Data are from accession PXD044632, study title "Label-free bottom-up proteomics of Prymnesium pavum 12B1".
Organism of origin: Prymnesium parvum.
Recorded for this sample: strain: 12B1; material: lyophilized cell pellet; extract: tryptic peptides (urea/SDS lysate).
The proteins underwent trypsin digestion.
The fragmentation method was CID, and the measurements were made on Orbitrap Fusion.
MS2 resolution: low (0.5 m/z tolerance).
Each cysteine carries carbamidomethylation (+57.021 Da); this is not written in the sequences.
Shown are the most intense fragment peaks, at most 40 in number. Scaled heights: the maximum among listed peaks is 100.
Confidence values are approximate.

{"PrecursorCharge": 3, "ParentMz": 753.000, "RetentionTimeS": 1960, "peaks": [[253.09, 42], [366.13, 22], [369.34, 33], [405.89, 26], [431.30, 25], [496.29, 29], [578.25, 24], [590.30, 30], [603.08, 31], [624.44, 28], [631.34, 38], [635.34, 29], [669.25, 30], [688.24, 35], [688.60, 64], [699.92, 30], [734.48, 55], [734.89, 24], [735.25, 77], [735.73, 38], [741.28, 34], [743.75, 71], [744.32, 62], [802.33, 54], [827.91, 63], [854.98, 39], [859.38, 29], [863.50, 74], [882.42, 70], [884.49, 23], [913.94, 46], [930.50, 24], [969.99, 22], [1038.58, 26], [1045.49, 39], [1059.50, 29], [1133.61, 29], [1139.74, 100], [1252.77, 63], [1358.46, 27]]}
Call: ADDETAGQAENATGNGEPKEPR
Posterior probability: 90%
Modifications: none
Chemical formula: C89H141N29O40
Theoretical neutral mass: 2255.9891 Da
Bond coverage: 6 of 21
Protein match: CSD domain-containing protein (AB1Y20_000256, A0AB34K7L4)
Position in protein: 107-128
Neutral mass: 2255.978 Da
Peak annotations: {"b4": 431.30, "y11(2+) or b12-H2O(2+)": 578.25, "b6": 603.08, "y12(2+)": 635.34, "y13(2+)": 699.92, "y14(2+)": 735.25, "y16(2+)": 827.91, "b9": 859.38, "y17(2+)": 863.50, "y18(2+)": 913.94}